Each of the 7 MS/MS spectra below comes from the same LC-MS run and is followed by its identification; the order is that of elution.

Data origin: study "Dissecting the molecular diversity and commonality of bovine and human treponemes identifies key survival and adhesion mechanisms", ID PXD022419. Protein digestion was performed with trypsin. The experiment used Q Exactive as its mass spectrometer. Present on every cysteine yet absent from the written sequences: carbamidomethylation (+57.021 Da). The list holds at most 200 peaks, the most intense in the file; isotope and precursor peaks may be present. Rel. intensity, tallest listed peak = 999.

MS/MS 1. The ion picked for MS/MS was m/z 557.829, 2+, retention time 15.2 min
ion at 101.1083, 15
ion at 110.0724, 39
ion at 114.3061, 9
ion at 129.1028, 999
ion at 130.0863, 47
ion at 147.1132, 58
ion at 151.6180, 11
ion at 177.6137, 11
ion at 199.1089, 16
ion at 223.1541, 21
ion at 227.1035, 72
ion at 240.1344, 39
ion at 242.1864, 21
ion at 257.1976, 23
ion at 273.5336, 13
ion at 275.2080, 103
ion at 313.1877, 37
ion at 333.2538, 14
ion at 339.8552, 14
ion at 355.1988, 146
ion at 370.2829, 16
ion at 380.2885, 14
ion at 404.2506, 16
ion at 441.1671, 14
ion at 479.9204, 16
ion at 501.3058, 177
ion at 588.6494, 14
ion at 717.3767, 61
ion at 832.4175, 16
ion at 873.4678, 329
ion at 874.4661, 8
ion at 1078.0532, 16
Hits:
- LKGVSEPEKK | confident, 99%
From protein: GMP synthase [glutamine-hydrolyzing] (guaA, A0AAE6M8Q4); Order not shown by the fragments: L1-K2, G3-V4, S5-E6
Identified fragments: 129.1028 (y1-H2O+), 873.4678 (y8+), 501.3058 (y4+), 355.1988 (int(PEK)), 275.2080 (y2+), 717.3767 (y6+), 147.1132 (y1+), 130.0863 (y1-NH3+), 257.1976 (y2-H2O+), 242.1864 (b2+), 404.2506 (y3+), 101.1083 (K immonium), 874.4661 (y8+ 13C)

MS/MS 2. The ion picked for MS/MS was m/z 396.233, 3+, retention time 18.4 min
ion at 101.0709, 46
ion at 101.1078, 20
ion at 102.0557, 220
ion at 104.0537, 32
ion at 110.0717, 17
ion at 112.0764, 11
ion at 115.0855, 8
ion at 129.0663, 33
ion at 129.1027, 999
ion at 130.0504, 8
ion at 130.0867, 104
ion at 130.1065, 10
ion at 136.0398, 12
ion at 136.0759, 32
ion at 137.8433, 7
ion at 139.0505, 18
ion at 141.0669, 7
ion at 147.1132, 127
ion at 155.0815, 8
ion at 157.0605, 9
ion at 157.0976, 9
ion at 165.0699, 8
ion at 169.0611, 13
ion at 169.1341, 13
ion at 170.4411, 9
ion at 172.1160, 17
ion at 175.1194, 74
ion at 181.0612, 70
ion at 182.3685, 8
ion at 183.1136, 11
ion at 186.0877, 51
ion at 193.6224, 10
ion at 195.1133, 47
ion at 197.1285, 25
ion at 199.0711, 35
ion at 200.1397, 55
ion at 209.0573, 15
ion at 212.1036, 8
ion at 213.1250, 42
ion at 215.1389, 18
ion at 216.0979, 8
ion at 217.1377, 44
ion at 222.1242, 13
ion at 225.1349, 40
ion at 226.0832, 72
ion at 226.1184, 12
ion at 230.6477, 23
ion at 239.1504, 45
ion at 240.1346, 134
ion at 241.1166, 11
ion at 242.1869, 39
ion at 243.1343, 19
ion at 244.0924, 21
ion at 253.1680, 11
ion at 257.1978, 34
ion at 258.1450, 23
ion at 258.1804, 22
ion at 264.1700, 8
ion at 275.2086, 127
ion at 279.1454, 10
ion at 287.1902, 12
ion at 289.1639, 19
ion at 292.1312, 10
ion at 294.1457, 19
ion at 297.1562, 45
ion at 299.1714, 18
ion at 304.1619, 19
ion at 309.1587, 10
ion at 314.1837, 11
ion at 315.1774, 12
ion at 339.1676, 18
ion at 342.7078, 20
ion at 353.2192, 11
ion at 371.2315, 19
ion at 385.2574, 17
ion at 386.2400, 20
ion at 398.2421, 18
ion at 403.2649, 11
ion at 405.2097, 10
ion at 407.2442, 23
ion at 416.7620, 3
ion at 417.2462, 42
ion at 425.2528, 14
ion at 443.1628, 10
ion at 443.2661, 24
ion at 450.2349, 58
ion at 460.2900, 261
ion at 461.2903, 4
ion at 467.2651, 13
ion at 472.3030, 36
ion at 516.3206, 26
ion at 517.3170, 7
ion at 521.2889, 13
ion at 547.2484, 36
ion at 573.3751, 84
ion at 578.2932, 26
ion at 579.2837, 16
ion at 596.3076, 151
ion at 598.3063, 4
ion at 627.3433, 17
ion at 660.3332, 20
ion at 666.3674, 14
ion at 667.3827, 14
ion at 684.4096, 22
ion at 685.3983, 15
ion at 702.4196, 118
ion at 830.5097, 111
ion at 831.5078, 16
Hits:
- ENLKELGQKK | confident, 99%
From protein: Phospho-sugar mutase (pgcA, A0A0B7H150); Order not shown by the fragments: none
Identified fragments: 129.1027 (y1-H2O+), 460.2900 (y4+), 102.0557 (a1+), 596.3076 (b5-H2O+), 147.1132 (y1+), 275.2086 (y2+), 702.4196 (y6+), 830.5097 (y7+), 130.0867 (y1-NH3+), 573.3751 (y5+), 226.0832 (b2-H2O+), 101.0709 (Q immonium), 472.3030 (y8++), 257.1978 (y2-H2O+), 443.2661 (y4-NH3+), 407.2442 (y7-NH3++), 230.6477 (y4++), 258.1804 (y2-NH3+), 684.4096 (y6-H2O+), 244.0924 (b2+), 386.2400 (y3-NH3+), 342.7078 (y6-H2O++), 101.1078 (K immonium), 371.2315 (int(LKE)), 339.1676 (b3-H2O+), 299.1714 (int(LGQ)), 385.2574 (y3-H2O+), 831.5078 (y7+ 13C), 685.3983 (y6-NH3+), 467.2651 (b4-H2O+), 287.1902 (y5++), 353.2192 (y9+++), 403.2649 (y3+), 314.1837 (int(GQK)), 193.6224 (y3-NH3++), 130.1065 (y1-H2O+ 13C), 216.0979 (a2+), 461.2903 (y4+ 13C)

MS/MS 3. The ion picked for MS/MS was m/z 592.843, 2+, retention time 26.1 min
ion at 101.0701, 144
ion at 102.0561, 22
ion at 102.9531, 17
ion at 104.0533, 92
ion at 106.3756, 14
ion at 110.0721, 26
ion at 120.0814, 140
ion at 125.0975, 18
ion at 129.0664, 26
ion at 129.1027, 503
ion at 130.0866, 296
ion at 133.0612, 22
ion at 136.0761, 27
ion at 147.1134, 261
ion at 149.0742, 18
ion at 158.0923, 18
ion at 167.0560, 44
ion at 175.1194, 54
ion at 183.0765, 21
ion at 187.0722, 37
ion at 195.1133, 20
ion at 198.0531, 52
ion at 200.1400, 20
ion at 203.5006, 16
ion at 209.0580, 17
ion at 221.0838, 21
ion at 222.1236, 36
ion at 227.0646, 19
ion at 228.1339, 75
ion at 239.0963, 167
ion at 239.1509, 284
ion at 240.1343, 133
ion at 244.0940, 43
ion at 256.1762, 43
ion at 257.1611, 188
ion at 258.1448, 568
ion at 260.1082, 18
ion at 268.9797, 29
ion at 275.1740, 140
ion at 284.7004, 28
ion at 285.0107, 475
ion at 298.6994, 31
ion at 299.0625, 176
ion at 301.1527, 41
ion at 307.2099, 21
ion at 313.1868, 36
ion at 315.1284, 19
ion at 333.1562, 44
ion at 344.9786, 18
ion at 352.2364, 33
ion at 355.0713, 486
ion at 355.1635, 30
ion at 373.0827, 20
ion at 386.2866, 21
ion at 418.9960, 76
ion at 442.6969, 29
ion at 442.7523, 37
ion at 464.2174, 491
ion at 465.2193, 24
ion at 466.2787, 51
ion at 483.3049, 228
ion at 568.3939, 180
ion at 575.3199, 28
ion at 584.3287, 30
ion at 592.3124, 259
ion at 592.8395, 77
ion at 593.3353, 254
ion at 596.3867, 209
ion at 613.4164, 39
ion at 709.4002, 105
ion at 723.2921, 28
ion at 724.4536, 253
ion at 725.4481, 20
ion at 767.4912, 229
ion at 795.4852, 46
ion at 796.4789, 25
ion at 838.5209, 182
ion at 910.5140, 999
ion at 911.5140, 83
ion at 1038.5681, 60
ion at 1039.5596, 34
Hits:
- VRLNIQADQK | confident, 99%
From protein: Pyruvate, phosphate dikinase (ppdK, A0A0B7GVS2); Order not shown by the fragments: V1-R2, L3-N4
Identified fragments: 910.5140 (b8+), 258.1448 (y2-NH3+), 129.1027 (y1-H2O+), 130.0866 (y1-NH3+), 239.1509 (b2-NH3+), 147.1134 (y1+), 724.4536 (b6+), 767.4912 (a7+), 483.3049 (b4+), 596.3867 (b5+), 257.1611 (y2-H2O+), 568.3939 (a5+), 101.0701 (Q immonium), 275.1740 (y2+), 911.5140 (b8+ 13C), 592.8395 (p++), 228.1339 (int(LN)), 1038.5681 (b9+), 466.2787 (b4-NH3+), 795.4852 (b7+), 256.1762 (b2+), 244.0940 (int(DQ)), 187.0722 (int(AD)), 313.1868 (int(IQA)), 352.2364 (b3-NH3+), 298.6994 (b5++), 584.3287 (p-NH3++), 200.1400 (int(LN-CO)), 315.1284 (int(QAD))

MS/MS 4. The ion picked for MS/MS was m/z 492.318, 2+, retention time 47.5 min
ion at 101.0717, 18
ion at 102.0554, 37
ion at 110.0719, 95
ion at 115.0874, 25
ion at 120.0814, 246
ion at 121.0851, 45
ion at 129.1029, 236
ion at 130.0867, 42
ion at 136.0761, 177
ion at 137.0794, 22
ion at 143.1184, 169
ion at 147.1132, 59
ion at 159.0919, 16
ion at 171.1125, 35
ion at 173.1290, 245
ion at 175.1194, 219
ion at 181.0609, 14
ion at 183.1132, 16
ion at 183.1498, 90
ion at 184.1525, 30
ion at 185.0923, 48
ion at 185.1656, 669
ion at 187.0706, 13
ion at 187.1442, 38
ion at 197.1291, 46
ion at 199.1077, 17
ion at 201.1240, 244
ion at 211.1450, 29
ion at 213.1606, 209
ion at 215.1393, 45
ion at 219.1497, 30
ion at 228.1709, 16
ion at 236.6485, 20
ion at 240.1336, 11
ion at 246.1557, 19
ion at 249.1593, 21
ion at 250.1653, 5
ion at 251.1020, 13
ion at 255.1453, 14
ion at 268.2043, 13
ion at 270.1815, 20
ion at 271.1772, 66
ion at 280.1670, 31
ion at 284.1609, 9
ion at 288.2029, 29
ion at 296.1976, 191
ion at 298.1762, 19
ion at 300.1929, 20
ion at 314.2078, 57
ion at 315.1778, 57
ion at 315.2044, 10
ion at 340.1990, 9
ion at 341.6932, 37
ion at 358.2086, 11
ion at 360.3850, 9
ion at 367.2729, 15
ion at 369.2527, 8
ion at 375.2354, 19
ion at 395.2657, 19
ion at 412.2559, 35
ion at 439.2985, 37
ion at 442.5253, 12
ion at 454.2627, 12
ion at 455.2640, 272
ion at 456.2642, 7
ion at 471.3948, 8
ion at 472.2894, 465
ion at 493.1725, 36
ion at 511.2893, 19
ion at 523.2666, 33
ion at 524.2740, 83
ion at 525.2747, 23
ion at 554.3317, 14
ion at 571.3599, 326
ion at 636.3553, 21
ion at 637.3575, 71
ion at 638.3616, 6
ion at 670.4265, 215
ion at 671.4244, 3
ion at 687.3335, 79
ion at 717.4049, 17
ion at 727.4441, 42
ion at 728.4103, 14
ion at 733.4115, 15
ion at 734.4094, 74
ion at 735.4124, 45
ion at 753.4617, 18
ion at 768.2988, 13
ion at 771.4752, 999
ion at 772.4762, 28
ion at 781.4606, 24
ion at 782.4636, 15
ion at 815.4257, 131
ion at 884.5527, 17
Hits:
- VITVVPSLR | confident, 99%
Order not shown by the fragments: none
Identified fragments: 771.4752 (y7+), 185.1656 (a2+), 472.2894 (y4+), 571.3599 (y5+), 455.2640 (y4-NH3+), 173.1290 (int(TV-CO)), 201.1240 (int(TV)), 175.1194 (y1+), 670.4265 (y6+), 213.1606 (b2+), 296.1976 (b3-H2O+), 271.1772 (y2-NH3+), 314.2078 (b3+), 185.0923 (int(PS)), 197.1291 (int(VP)), 215.1393 (int(IT)), 187.1442 (int(IT-CO)), 280.1670 (int(PSL-H2O)), 288.2029 (y2+), 772.4762 (y7+ 13C), 236.6485 (y4++), 300.1929 (int(TVV)), 375.2354 (y3+), 298.1762 (int(PSL)), 395.2657 (b4-H2O+), 753.4617 (y7-H2O+), 884.5527 (y8+), 183.1132 (int(TV-H2O)), 554.3317 (y5-NH3+), 358.2086 (y3-NH3+), 284.1609 (int(VPS)), 456.2642 (y4-NH3+ 13C), 671.4244 (y6+ 13C)

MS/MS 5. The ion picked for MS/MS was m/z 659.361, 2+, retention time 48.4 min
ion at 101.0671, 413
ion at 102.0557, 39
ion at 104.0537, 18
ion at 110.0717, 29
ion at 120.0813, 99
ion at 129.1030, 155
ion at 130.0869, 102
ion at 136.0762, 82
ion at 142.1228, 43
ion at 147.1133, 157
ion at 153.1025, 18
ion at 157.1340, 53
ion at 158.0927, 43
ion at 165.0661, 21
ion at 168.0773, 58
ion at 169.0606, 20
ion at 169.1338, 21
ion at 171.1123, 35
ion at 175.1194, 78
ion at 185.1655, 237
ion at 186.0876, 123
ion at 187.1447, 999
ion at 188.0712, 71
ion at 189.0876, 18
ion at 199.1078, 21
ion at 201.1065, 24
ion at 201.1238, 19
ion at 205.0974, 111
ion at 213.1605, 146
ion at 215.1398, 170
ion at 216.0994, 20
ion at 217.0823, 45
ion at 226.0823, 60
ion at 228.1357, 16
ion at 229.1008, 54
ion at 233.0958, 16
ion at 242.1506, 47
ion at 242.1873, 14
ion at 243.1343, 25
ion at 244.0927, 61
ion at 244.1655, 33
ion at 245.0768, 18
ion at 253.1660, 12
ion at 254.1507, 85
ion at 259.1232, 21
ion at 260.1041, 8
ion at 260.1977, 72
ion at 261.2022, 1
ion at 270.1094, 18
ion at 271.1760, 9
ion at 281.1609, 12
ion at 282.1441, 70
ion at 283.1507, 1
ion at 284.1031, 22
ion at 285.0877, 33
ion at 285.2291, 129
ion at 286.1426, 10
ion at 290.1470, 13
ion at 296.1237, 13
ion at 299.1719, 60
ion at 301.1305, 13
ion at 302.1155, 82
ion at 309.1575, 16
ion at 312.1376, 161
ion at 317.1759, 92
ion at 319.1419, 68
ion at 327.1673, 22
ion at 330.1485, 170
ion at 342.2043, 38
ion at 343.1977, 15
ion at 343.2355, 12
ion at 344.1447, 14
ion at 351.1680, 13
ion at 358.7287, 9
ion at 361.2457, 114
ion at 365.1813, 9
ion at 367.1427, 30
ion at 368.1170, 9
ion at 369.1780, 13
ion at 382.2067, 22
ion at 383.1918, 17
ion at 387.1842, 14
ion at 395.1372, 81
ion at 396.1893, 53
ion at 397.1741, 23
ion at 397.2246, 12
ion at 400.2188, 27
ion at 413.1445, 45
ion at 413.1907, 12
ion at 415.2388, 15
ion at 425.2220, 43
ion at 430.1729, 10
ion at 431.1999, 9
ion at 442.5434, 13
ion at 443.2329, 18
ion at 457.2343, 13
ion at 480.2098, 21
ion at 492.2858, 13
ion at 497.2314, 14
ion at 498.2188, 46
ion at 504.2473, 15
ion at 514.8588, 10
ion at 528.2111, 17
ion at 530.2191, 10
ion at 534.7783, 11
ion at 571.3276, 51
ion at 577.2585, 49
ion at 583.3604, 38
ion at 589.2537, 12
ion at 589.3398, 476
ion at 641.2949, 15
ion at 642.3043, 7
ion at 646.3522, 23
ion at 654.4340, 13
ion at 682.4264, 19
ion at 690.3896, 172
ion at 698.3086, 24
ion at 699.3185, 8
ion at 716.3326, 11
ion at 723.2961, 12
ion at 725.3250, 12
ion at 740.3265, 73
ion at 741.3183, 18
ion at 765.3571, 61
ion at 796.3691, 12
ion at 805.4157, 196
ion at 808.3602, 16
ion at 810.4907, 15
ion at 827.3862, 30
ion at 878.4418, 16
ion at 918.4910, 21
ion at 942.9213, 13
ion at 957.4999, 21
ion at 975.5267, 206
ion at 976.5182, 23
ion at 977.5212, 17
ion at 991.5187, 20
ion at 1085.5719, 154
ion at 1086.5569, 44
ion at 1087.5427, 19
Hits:
- TLQGIDTPMTIK | confident, 99%
Order not shown by the fragments: T1-L2
Identified fragments: 187.1447 (a2+), 589.3398 (y5+), 975.5267 (y9+), 805.4157 (y7+), 690.3896 (y6+), 215.1398 (b2+), 330.1485 (int(TPM)), 312.1376 (int(TPM-H2O)), 147.1133 (y1+), 129.1030 (y1-H2O+), 1085.5719 (y10-H2O+), 186.0876 (int(QG)), 361.2457 (y3+), 130.0869 (y1-NH3+), 260.1977 (y2+), 299.1719 (int(LQG)), 229.1008 (int(PM)), 571.3276 (y5-H2O+), 242.1506 (int(LQ)), 217.0823 (int(DT)), 1086.5569 (y10-NH3+), 158.0927 (int(QG-CO)), 171.1123 (int(GI)), 400.2188 (b4+), 201.1065 (int(PM-CO)), 382.2067 (b4-H2O+), 918.4910 (y8+), 199.1078 (int(TP)), 189.0876 (int(DT-CO)), 443.2329 (int(PMTI)), 104.0537 (M immonium), 383.1918 (b4-NH3+), 233.0958 (int(MT)), 343.1977 (b3+), 242.1873 (y2-H2O+), 492.2858 (y4+), 343.2355 (y3-H2O+), 286.1426 (int(GID)), 431.1999 (int(TPMT)), 261.2022 (y2+ 13C)

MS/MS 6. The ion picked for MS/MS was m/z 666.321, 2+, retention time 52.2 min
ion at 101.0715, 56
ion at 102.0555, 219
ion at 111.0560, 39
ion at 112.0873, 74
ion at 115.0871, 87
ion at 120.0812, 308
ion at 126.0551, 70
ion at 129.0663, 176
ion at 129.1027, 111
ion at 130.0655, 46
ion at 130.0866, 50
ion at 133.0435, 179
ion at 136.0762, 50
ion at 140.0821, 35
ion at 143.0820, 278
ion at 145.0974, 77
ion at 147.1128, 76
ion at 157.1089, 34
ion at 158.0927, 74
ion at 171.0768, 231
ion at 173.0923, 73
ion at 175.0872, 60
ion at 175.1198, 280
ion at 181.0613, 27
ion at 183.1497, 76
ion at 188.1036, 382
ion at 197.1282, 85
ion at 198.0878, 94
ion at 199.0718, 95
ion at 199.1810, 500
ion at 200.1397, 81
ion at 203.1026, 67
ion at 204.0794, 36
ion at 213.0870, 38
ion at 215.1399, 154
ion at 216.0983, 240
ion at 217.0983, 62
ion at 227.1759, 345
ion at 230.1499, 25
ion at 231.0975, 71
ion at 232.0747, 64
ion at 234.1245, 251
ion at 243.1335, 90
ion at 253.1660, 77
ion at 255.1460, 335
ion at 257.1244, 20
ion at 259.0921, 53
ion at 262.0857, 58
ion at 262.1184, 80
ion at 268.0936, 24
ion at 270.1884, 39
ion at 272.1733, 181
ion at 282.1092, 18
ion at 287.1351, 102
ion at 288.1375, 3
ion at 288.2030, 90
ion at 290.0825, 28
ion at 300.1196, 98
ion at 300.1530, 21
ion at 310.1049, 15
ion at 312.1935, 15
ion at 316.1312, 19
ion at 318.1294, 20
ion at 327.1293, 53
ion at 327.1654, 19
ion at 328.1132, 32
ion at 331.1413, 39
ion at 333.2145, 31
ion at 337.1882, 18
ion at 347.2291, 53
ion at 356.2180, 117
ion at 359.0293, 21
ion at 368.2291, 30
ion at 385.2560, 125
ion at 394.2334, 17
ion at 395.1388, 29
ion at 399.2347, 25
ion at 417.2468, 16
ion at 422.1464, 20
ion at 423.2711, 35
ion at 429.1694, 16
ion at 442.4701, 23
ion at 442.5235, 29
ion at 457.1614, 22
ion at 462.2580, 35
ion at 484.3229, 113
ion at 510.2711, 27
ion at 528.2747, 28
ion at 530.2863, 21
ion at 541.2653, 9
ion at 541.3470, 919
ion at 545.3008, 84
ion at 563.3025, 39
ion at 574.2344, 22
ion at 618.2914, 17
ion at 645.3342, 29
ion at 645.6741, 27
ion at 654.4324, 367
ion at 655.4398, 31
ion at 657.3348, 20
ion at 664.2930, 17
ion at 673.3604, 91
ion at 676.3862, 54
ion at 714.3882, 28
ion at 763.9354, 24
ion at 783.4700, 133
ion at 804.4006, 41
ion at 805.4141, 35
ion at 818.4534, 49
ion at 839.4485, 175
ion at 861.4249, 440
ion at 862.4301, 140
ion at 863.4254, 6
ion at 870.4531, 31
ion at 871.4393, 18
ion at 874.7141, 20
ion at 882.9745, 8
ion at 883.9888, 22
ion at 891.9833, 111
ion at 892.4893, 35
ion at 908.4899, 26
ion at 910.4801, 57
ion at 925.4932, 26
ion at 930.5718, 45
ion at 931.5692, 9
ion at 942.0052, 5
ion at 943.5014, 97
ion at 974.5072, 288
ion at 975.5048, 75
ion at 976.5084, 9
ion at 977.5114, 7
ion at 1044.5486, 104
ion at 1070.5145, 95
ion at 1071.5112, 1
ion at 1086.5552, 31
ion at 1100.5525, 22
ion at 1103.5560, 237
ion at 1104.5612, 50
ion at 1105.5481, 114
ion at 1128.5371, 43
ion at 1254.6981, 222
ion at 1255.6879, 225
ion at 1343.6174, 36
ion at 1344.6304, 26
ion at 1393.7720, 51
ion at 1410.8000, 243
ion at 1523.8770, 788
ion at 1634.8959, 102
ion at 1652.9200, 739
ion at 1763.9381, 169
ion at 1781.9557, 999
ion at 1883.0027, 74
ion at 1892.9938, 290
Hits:
- NFCAYLTDTVK | probable, 90%
From protein: Phosphonopyruvate decarboxylase (aepY, A0AAE6M8U1); Order not shown by the fragments: N1-F2, T9-V10
Identified fragments: 120.0812 (F immonium), 234.1245 (a2+), 133.0435 (C(cam) immonium), 839.4485 (y7+), 129.1027 (y1-H2O+), 1070.5145 (y9+), 262.1184 (b2+), 147.1128 (y1+), 910.4801 (y8+), 676.3862 (y6+), 347.2291 (y3+), 130.0866 (y1-NH3+), 136.0762 (Y immonium), 563.3025 (y5+), 462.2580 (y4+), 422.1464 (b3+), 1071.5112 (y9+ 13C)
Probably co-isolated: LLELGMQQEIR, 2+, precursor 665.37. Ions: 175.1198 (y1+), 227.1759 (b2+), 288.2030 (y2+), 356.2180 (b3+), 417.2468 (y3+), 545.3008 (y4+), 673.3604 (y5+), 804.4006 (y6+), 861.4249 (y7+), 974.5072 (y8+), 1103.5560 (y9+)

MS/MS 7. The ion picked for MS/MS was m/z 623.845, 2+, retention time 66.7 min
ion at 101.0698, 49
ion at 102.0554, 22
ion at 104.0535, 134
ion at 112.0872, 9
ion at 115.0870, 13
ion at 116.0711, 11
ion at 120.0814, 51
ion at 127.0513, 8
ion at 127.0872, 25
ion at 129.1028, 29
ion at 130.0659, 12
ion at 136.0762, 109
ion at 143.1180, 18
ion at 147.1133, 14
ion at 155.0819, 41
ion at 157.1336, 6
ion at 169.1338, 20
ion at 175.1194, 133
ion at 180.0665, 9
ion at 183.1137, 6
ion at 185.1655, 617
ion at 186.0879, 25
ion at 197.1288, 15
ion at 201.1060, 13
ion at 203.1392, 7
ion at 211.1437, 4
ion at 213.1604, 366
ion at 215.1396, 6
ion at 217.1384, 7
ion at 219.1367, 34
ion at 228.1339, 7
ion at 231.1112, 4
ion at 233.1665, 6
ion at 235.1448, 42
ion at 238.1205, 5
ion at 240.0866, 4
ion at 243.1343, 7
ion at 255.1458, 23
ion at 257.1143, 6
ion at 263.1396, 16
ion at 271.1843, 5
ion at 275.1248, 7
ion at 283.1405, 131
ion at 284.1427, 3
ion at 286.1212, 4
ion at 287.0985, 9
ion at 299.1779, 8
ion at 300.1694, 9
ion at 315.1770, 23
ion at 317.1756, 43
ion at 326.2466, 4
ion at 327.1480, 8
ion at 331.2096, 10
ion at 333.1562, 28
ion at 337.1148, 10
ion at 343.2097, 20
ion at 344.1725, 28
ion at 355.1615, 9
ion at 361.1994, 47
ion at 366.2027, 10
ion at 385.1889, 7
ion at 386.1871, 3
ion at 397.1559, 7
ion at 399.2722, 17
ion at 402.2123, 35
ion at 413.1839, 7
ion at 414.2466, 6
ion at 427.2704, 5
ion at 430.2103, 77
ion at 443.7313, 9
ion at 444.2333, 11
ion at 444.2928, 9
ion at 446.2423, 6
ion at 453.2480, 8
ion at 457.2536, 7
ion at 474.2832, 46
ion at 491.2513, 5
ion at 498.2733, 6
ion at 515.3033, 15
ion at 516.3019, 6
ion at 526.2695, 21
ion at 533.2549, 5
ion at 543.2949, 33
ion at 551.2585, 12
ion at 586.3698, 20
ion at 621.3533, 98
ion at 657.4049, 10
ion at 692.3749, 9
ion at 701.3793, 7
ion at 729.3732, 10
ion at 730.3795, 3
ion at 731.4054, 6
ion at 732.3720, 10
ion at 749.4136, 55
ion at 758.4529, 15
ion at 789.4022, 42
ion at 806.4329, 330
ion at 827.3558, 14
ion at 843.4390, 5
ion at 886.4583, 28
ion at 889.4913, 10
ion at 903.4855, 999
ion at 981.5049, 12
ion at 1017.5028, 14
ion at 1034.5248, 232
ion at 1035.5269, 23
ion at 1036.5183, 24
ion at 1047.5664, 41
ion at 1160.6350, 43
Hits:
- VIMPGQFLWR | confident, 99%
From protein: Band 7 domain-containing protein (FUT82_07710, A0A0B7H018); Order not shown by the fragments: V1-I2
Identified fragments: 903.4855 (y7+), 185.1655 (a2+), 213.1604 (b2+), 806.4329 (y6+), 1034.5248 (y8+), 104.0535 (M immonium), 175.1194 (y1+), 283.1405 (int(PGQ)), 621.3533 (y4+), 430.2103 (int(PGQF)), 749.4136 (y5+), 120.0814 (F immonium), 101.0698 (Q immonium), 361.1994 (y2+), 474.2832 (y3+), 789.4022 (y6-NH3+), 155.0819 (int(PG)), 543.2949 (int(PGQFL)), 333.1562 (int(GQF)), 344.1725 (y2-NH3+), 886.4583 (y7-NH3+), 186.0879 (int(GQ)), 127.0872 (int(PG-CO)), 1035.5269 (y8+ 13C), 1017.5028 (y8-NH3+), 729.3732 (int(PGQFLW)), 300.1694 (int(LW)), 112.0872 (R-NH3 immonium), 443.7313 (y7-NH3++), 457.2536 (y3-NH3+), 446.2423 (int(GQFL)), 498.2733 (b5+), 286.1212 (int(MPG)), 730.3795 (int(PGQFLW) 13C), 284.1427 (int(PGQ) 13C)